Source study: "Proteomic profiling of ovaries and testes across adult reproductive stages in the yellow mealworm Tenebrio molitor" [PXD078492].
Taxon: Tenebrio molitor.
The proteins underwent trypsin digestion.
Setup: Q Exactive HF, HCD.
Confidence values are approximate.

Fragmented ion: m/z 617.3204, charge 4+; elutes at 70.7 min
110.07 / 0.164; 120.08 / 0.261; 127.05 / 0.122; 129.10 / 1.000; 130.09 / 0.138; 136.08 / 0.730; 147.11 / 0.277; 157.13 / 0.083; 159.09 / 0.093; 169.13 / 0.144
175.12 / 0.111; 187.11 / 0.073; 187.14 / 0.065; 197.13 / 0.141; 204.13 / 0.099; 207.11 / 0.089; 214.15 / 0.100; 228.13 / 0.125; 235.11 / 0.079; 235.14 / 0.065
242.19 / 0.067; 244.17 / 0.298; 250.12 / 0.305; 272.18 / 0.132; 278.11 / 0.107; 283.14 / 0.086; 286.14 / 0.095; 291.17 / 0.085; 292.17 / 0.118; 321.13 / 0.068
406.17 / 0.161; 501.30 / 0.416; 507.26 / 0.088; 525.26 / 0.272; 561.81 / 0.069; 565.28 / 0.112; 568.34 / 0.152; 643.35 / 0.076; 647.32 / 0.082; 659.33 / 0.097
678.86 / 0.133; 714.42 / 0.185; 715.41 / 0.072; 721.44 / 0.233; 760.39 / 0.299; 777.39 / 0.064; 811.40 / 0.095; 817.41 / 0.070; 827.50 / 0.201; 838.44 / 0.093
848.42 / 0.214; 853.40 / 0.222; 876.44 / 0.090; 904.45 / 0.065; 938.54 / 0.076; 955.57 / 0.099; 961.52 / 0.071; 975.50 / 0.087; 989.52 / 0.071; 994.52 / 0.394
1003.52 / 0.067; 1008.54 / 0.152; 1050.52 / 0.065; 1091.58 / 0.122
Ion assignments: 110.07 is imm. H, 129.10 is y1-H2O, 130.09 is y1-NH3, 136.08 is imm. Y, 147.11 is y1, 242.19 is b2, 507.26 is y12+++, 561.81 is y9++, 643.35 is y10++, 647.32 is y5, 678.86 is y11++, 838.44 is y14++, 848.42 is b7, 994.52 is y8
Top candidate: LKEYEQGVYAYKPHIEELEK - near certain, 99%
Mods: none
Molecular formula: C114H172N26O35
Monoisotopic mass: 2465.2478 Da
Error: +1.9 ppm
Backbone bonds with an ion: 10 of 19
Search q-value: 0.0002
Protein's organism: Tenebrio molitor
Observed mass: 2465.252 Da
Probably co-isolated: NYQINVPLSGK [z=2] - 204.13 is y2, 278.11 is b2, 291.17 is y3, 406.17 is b3, 501.30 is y5, 714.42 is y7, 827.50 is y8